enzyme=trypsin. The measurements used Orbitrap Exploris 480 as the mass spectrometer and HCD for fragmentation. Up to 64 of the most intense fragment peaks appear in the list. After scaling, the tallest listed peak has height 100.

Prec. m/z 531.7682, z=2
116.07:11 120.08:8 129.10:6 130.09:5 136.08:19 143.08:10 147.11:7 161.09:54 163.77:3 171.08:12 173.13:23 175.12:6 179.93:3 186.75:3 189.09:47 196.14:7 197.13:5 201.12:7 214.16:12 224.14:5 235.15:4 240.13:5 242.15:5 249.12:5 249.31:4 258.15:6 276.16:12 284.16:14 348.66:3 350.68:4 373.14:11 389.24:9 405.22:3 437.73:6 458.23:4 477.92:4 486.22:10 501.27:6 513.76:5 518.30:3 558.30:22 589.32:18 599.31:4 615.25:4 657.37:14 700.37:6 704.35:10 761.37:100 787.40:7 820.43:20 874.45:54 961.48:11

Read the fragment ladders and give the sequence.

The 2+ precursor ion, m/z 531.7682, has neutral mass 1061.522 Da.

Here is the y series, read from the C-terminus and starting from water plus a proton (19.018):
y1 147.11: +128.09 = K
y2 276.16: +129.05 = E
y3 389.24: +113.08 = L/I
y5 589.32: +200.08 = maybe A + E; order not shown
y6 704.35: +115.03 = D
y7 761.37: +57.02 = G
y8 874.45: +113.08 = L/I
y9 961.48: +87.03 = S
Between the last y ion and the whole peptide (MH+): 101.05 = T

From the N-terminus, the b series, with one proton (1.007) as its origin:
b2 189.09: +188.08 = maybe S + T; order not shown
b 787.40: +598.31 = a gap that this step does not resolve
The last b ion falls 257.12 short of MH+ minus water, which corresponds to maybe A + W, or E + K, or E + Q; order not shown

Combined: TSLGD<200.08>LEK. These steps give only the mass of each gap. I and L are not distinguished.

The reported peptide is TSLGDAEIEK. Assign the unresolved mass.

Gap 200.08 -> AE (200.080)
The whole peptide comes to 1061.524 Da, against 1061.522 measured.

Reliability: 99%
Ions assigned:
mz,ion
129.10,y1-H2O
130.09,y1-NH3
147.11,y1
161.09,a2
171.08,b2-H2O
173.13,internal SL-CO
189.09,b2
201.12,internal SL
258.15,y2-H2O
276.16,y2
284.16,b3-H2O
373.14,internal GDAE
389.24,y3
437.73,y8++
589.32,y5
704.35,y6
761.37,y7
787.40,b8
874.45,y8
961.48,y9